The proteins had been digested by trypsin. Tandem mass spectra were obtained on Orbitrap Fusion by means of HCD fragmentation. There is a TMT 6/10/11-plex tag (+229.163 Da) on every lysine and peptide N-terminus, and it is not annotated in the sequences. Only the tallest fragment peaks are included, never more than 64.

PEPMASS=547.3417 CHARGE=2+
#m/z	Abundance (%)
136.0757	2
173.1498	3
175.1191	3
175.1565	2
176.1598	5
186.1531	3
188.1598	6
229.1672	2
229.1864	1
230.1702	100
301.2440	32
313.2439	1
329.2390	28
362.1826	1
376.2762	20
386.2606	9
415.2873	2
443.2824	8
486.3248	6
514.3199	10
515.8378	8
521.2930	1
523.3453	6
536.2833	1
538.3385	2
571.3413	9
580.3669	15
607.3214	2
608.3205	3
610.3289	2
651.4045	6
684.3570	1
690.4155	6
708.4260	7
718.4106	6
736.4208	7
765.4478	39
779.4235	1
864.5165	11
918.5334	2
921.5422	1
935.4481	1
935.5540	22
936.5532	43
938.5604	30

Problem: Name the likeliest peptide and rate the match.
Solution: VGGAGFK
Reliability: near certain, 99%

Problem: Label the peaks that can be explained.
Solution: 230.1702 (whole tag), 765.4478 (y6), 301.2440 (a1), 329.2390 (b1), 376.2762 (y1), 580.3669 (y3), 514.3199 (b4), 571.3413 (b5), 386.2606 (b2), 443.2824 (b3), 708.4260 (y5), 523.3453 (y2), 486.3248 (a4), 718.4106 (b6), 690.4155 (a6), 651.4045 (y4), 538.3385 (parent-H2O 2+), 415.2873 (a3)

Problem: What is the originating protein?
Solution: 3'(2'),5'-bisphosphate nucleotidase 1 (Dmel\CG7789, Q9VAG9), residues 214 to 220.

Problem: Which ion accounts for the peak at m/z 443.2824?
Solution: At m/z 443.2824: b3, corresponding to the first 3 residues (VGG), charge 1+.

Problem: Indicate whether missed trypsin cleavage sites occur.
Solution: None.